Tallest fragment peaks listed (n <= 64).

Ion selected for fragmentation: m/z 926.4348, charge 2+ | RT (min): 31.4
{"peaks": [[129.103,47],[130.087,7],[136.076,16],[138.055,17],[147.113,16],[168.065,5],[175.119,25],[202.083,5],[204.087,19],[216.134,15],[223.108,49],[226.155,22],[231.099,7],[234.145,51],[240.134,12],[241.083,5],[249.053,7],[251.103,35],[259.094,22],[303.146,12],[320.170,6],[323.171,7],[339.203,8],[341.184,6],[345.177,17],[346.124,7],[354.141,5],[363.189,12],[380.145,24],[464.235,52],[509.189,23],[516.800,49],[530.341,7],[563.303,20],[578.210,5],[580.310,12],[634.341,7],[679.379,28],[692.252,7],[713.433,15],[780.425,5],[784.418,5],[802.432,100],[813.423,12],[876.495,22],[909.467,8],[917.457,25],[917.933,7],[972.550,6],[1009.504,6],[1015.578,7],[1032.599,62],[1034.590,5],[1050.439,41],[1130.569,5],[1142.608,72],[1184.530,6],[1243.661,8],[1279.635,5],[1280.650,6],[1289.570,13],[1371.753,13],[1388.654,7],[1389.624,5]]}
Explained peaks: y1-H2O at 129.103 | y1-NH3 at 130.087 | immonium Y at 136.076 | y1 at 147.113 | int. SN at 202.083 | y2-H2O at 216.134 | a2 at 223.108 | int. PK at 226.155 | int. TE at 231.099 | y2 at 234.145 | int. PAA at 240.134 | int. EE-H2O at 241.083 | b2 at 251.103 | int. EE at 259.094 | int. PAAV at 339.203 | int. PKD at 341.184 | y3-H2O at 345.177 | int. EES at 346.124 | y3 at 363.189 | b3 at 380.145 | y4 at 464.235 | b4 at 509.189 | y5 at 563.303 | b5-H2O at 578.210 | int. PKDPAA at 580.310 | y6 at 634.341 | b6-H2O at 692.252 | y8-H2O at 784.418 | y8 at 802.432 | y9 at 917.457 | b9 at 1050.439 | y11 at 1142.608 | b12 at 1289.570
Leading candidate: SYEESNPKDPAAVTESK
Chance of being right: 99%
Modified residues: none; Chemical formula: C78H122N20O32; Protein: Signal peptide peptidase (HM13, Q8TCT9); Protein positions: 345-361; Organism: Homo sapiens

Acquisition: Species: Homo sapiens. Colon mucosa biopsies from ulcerative colitis patients (non-inflamed tissue) and healthy controls were profiled by label-free proteomics to study the host-microbial interacting surface. Ten patients and ten controls were sampled, and each biopsy was analysed in technical triplicate in one batch. Sample conditions: material: colon mucosa biopsy (sigmoid); clinical group: ulcerative colitis (non-inflamed tissue); method: nanoLC C18, Q Exactive Plus, positive DDA, label-free. MS2 fragmentation method: HCD.